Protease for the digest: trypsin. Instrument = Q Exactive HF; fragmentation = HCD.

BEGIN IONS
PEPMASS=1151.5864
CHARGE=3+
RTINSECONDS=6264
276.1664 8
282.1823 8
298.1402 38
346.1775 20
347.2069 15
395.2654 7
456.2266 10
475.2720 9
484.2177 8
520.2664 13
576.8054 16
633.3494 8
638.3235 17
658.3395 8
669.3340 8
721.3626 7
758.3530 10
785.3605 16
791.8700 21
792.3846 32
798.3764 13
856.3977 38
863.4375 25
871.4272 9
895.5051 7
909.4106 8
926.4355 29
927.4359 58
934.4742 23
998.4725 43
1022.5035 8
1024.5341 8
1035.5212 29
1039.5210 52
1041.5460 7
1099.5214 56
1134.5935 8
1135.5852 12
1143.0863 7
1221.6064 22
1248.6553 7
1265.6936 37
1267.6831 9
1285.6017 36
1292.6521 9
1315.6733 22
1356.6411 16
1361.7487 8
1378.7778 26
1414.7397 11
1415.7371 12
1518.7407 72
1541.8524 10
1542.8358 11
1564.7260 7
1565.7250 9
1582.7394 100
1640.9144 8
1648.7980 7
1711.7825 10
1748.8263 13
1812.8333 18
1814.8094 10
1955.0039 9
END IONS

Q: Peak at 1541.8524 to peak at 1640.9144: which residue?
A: The interval measures 99.0620 and matches valine (V), residue mass 99.0684.

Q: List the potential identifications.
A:
1) IIPALSNWEQILYVTEPEAWTAAAM(+15.99)YQATR: 0.99

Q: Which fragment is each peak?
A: 276.17 = y2, 282.18 = int(IPA), 298.14 = int(PEA), 347.21 = y3, 395.27 = b4, 484.22 = int(PEAW), 638.32 = y5, 669.33 = int(PALSNW), 721.36 = y6-CH4SO, 785.36 = y6, 791.87 = y14(2+), 856.40 = y7, 863.44 = y8-CH4SO, 895.51 = b8, 927.44 = y8, 934.47 = y9-CH4SO, 998.47 = y9, 1024.53 = b9, 1035.52 = y10-CH4SO, 1099.52 = y10, 1134.59 = b10-H2O, 1135.59 = b10-NH3, 1221.61 = y11-CH4SO, 1248.66 = b11-NH3, 1265.69 = b11, 1285.60 = y11, 1356.64 = y12, 1361.75 = b12-NH3, 1378.78 = b12, 1518.74 = y14-CH4SO, 1541.85 = b13, 1564.73 = y14-H2O, 1565.73 = y14-NH3, 1582.74 = y14, 1640.91 = b14, 1711.78 = y15, 1748.83 = y16-CH4SO, 1812.83 = y16

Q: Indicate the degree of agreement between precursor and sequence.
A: The theoretical m/z is 1151.5780, which gives an error of +7.3 ppm.

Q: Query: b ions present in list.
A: b4, b8, b9, b11, b12, b13 and b14.

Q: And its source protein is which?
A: Bystin (BYSL, Q13895), residues 206 to 235.

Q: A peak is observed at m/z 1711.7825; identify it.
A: Peak m/z 1711.7825 -> y15: the last 15 residues (EPEAWTAAAMYQATR), charge 1+.